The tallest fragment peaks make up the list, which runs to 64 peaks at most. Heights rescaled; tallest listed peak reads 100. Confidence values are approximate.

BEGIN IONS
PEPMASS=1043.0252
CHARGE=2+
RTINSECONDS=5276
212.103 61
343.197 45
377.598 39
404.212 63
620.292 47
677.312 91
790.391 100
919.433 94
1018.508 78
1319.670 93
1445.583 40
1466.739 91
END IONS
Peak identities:
y4+ 404.212
y6+ 620.292
y7+ 677.312
y8+ 790.391
y9+ 919.433
y10+ 1018.508
y13+ 1319.670
y14+ 1466.739
b4+ 343.197
b3-H2O+ 212.103
First choice: ATGLEFFSTLVELGTN(deam)GAEK [90%]
Modified residues: deamidation on N16; Molecular formula: C93H145N21O33; Calculated mass: 2084.0314 Da; Mass error: +2.1 ppm; Share of listed intensity explained: 91%; Cleavages seen: 9 of 19; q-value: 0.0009; Stretches of unproven order: A1-L4, E5-F6, S8-L10, T15-N16, G17-K20

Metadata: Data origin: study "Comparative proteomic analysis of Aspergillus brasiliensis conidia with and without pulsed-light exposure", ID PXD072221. Source organism: Aspergillus brasiliensis CBS 101740. Sample conditions: strain: CBS 101740; material: conidia; treatment: pulsed light; dose: 1.24 J/cm2. Cleavage enzyme: trypsin. Spectra from Q Exactive HF.